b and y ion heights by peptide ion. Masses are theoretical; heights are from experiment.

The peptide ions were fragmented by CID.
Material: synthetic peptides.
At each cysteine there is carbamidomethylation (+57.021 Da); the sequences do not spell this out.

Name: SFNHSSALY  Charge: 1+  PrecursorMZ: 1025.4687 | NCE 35
(486.21,7) b(4)
(573.24,14) b(5)
(660.27,7) b(6)
(677.33,9) y(6)
(731.31,38) b(7)
(791.37,7) y(7)
(844.39,100) b(8)

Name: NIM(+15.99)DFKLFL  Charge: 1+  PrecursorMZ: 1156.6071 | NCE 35
(375.17,3) b(3)
(490.20,8) b(4)
(520.35,10) y(4)
(637.27,34) b(5)
(667.42,12) y(5)
(765.36,15) b(6)
(782.44,5) y(6)
(878.44,81) b(7)
(929.48,8) y(7)
(1025.51,100) b(8)
(1042.56,2) y(8)

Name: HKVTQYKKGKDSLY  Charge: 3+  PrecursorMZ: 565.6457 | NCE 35
(182.08,4) y(1)
(266.16,10) b(2)
(295.17,2) y(2)
(365.23,6) b(3)
(405.72,4) y(7) 2+
(443.25,16) b(7) 2+
(466.28,4) b(4)
(469.77,4) y(8) 2+
(497.22,2) y(4)
(507.30,12) b(8) 2+
(535.81,4) b(9) 2+
(551.30,8) y(9) 2+
(594.34,4) b(5)
(599.86,8) b(10) 2+
(615.33,4) y(10) 2+
(625.32,22) y(5)
(657.37,16) b(11) 2+
(665.85,10) y(11) 2+
(682.34,16) y(6)
(700.89,14) b(12) 2+
(715.39,100) y(12) 2+
(757.40,51) b(6)
(779.44,63) y(13) 2+
(810.44,22) y(7)
(885.49,6) b(7)
(938.53,4) y(8)

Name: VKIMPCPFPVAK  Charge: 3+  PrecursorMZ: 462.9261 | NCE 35
(228.17,3) b(2)
(329.70,29) y(6) 2+
(341.25,3) b(3)
(365.19,51) b(6) 2+
(409.72,2) y(7) 2+
(414.27,15) y(4)
(472.30,10) b(4)
(487.25,4) b(8) 2+
(523.76,4) y(9) 2+
(561.34,3) y(5)
(569.35,4) b(5)
(580.30,6) y(10) 2+
(620.83,2) b(11) 2+
(644.35,4) y(11) 2+
(658.39,100) y(6)
(729.38,11) b(6)

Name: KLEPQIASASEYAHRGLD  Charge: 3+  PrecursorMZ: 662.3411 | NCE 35
(242.19,2) b(2)
(247.13,1) y(2)
(299.16,3) y(5) 2+
(334.68,2) y(6) 2+
(355.22,2) b(6) 2+
(371.23,8) b(3)
(390.73,2) b(7) 2+
(416.21,8) y(7) 2+
(434.25,2) b(8) 2+
(460.25,11) y(4)
(468.28,2) b(4)
(469.77,2) b(9) 2+
(480.73,3) y(8) 2+
(513.28,3) b(10) 2+
(524.25,7) y(9) 2+
(559.76,10) y(10) 2+
(577.81,14) b(11) 2+
(596.34,23) b(5)
(597.31,34) y(5)
(603.28,11) y(11) 2+
(638.80,8) y(12) 2+
(668.35,12) y(6)
(694.86,2) b(13) 2+
(695.34,5) y(13) 2+
(709.42,6) b(6)
(759.37,3) y(14) 2+
(763.39,6) b(14) 2+
(780.46,5) b(7)
(807.90,100) y(15) 2+
(831.41,17) y(7)
(841.44,6) b(15) 2+
(867.49,4) b(8)
(869.95,3) b(16) 2+
(872.42,40) y(16) 2+
(926.49,3) b(17) 2+
(928.96,73) y(17) 2+
(938.53,5) b(9)
(960.45,5) y(8)
(1025.56,3) b(10)
(1047.49,8) y(9)
(1118.52,2) y(10)
(1154.61,8) b(11)
(1205.55,4) y(11)
(1276.59,3) y(12)
(1389.68,2) y(13)

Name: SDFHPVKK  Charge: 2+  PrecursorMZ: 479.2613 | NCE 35
(147.11,7) y(1)
(203.07,4) b(2)
(275.21,6) y(2)
(304.70,3) y(5) 2+
(350.13,3) b(3)
(374.28,3) y(3)
(378.23,100) y(6) 2+
(406.21,1) b(7) 2+
(435.75,6) y(7) 2+
(471.33,79) y(4)
(487.19,22) b(4)
(584.25,2) b(5)
(608.39,17) y(5)
(683.31,14) b(6)
(755.46,9) y(6)
(811.41,31) b(7)

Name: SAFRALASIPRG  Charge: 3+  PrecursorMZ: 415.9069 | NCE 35
(159.08,9) b(2)
(165.10,1) y(3) 2+
(221.64,2) y(4) 2+
(265.16,5) y(5) 2+
(267.15,1) b(5) 2+
(300.68,11) y(6) 2+
(323.69,19) b(6) 2+
(329.19,100) y(3)
(357.22,6) y(7) 2+
(359.21,28) b(7) 2+
(392.74,3) y(8) 2+
(402.72,7) b(8) 2+
(442.28,10) y(4)
(459.26,24) b(9) 2+
(462.25,4) b(4)
(470.79,3) y(9) 2+
(529.31,33) y(5)
(533.28,4) b(5)
(544.32,57) y(10) 2+
(579.84,2) y(11) 2+
(600.35,20) y(6)
(646.37,11) b(6)
(713.43,2) y(7)
(717.40,9) b(7)
(804.44,8) b(8)

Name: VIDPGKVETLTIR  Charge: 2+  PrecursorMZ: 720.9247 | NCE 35
(328.19,1) b(3)
(389.25,1) y(3)
(480.30,3) y(8) 2+
(502.33,1) y(4)
(508.81,3) y(9) 2+
(557.33,100) y(10) 2+
(603.38,5) y(5)
(614.85,12) y(11) 2+
(671.39,2) y(12) 2+
(709.42,1) b(7)
(732.43,11) y(6)
(831.49,15) y(7)
(959.59,2) y(8)
(1016.61,2) y(9)
(1113.66,9) y(10)
(1228.69,3) y(11)

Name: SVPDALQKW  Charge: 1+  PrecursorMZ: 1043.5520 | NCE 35
(333.19,3) y(2)
(461.25,6) y(3)
(470.22,1) b(5)
(574.33,5) y(4)
(583.31,5) b(6)
(645.37,23) y(5)
(711.37,12) b(7)
(839.46,16) b(8)
(857.45,100) y(7)

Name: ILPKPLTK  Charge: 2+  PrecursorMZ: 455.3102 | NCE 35
(226.67,4) b(4) 2+
(227.18,20) b(2)
(342.23,100) y(6) 2+
(398.77,9) y(7) 2+
(458.30,4) y(4)
(586.39,2) y(5)
(683.45,90) y(6)
(763.51,2) b(7)

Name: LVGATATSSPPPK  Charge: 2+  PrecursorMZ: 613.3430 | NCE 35
(213.16,18) b(2)
(244.17,5) y(2)
(270.18,8) b(3)
(341.22,27) y(3)
(438.27,70) y(4)
(442.27,12) b(5)
(443.24,5) y(9) 2+
(507.27,12) y(11) 2+
(513.30,19) b(6)
(525.30,29) y(5)
(556.80,9) y(12) 2+
(701.38,8) b(8)
(713.38,49) y(7)
(784.42,49) y(8)
(788.41,19) b(9)
(885.47,62) y(9)
(956.50,7) y(10)
(982.52,3) b(11)
(1013.53,100) y(11)

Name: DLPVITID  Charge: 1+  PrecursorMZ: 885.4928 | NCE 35
(425.24,21) b(4)
(461.26,10) y(4)
(538.32,52) b(5)
(639.37,52) b(6)
(657.38,48) y(6)
(752.46,100) b(7)
(770.47,3) y(7)